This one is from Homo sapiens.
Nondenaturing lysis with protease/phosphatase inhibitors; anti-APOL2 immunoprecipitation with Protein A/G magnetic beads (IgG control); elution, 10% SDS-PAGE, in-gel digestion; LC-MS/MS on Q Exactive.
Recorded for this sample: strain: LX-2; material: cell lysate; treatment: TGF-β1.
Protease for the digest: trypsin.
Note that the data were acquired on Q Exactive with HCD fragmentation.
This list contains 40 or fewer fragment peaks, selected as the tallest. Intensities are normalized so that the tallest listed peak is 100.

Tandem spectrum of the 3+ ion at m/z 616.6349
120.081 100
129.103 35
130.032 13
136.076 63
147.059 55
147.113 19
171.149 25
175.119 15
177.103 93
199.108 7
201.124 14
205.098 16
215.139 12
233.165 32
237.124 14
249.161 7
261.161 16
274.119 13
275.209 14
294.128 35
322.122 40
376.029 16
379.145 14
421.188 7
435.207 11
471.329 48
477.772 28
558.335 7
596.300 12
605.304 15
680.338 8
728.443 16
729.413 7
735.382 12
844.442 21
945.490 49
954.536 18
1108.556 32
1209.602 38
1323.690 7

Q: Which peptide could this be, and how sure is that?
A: {"GFC(+71.04)FITYTDEEPVKK": "confident"}

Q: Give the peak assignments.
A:
147.113 y1+
275.209 y2+
471.329 y4+
729.413 y6+
844.442 y7+
945.490 y8+
1108.556 y9+
1209.602 y10+
605.304 y10++
735.382 y12++
205.098 b2+
379.145 b3+
129.103 y1-H2O+
596.300 y10-H2O++
177.103 a2+
215.139 internal IT
233.165 internal FI-CO
261.161 internal FI
294.128 internal FC(+71.04)-CO
322.122 internal FC(+71.04)
435.207 internal C(+71.04)FI
120.081 imm F
136.076 imm Y

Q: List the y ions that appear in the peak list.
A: y1, y2, y4, y6, y7, y8, y9, y10 and y12.

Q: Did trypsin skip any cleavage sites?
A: Yes; the enzyme missed 1, after K14.

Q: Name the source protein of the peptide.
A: Heterogeneous nuclear ribonucleoprotein D-like (HNRNPDL, O14979), residues 275 to 289.

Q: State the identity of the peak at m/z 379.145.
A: The ion b3+ accounts for m/z 379.145: the first 3 residues (GFC), charge 1+.